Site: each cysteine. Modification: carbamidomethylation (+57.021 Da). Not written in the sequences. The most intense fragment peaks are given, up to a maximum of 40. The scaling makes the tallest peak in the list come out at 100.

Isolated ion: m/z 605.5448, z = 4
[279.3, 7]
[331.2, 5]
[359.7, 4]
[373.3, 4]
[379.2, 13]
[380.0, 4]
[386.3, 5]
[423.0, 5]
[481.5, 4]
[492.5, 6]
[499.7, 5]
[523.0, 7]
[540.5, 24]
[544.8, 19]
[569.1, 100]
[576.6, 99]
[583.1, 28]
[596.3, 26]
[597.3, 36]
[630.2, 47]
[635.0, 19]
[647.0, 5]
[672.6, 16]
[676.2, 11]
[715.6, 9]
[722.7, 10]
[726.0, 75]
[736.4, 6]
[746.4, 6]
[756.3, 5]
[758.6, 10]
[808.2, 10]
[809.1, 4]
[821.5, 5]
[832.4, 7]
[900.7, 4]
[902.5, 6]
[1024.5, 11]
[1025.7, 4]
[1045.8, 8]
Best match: FPCQAAARPGPDPAPEAEPERR (0.90)
Molecular formula: C103H159N33O33S; Precursor error: +0.1 ppm; Share of listed intensity explained: 23%; Neutral mass: 2418.150 Da
Peak assignments:
[279.3, 7] "y4++"
[331.2, 5] "y2"
[359.7, 4] "?"
[373.3, 4] "?"
[379.2, 13] "y6++"
[380.0, 4] "?"
[386.3, 5] "?"
[423.0, 5] "y11+++"
[481.5, 4] "?"
[492.5, 6] "y8++"
[499.7, 5] "?"
[523.0, 7] "?"
[540.5, 24] "?"
[544.8, 19] "?"
[569.1, 100] "?"
[576.6, 99] "?"
[583.1, 28] "?"
[596.3, 26] "?"
[597.3, 36] "?"
[630.2, 47] "?"
[635.0, 19] "b12++"
[647.0, 5] "?"
[672.6, 16] "y19+++"
[676.2, 11] "?"
[715.6, 9] "?"
[722.7, 10] "?"
[726.0, 75] "y20+++"
[736.4, 6] "?"
[746.4, 6] "b7"
[756.3, 5] "?"
[758.6, 10] "?"
[808.2, 10] "?"
[809.1, 4] "?"
[821.5, 5] "?"
[832.4, 7] "?"
[900.7, 4] "?"
[902.5, 6] "b8"
[1024.5, 11] "?"
[1025.7, 4] "?"
[1045.8, 8] "?"

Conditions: Organism: Homo sapiens. Recorded for this sample: strain: MCF-7; material: cells; extract: immunoprecipitate, in-gel trypsin digest. The protein sample was treated with trypsin for digestion. Expect fragment mass errors of up to 0.5 m/z.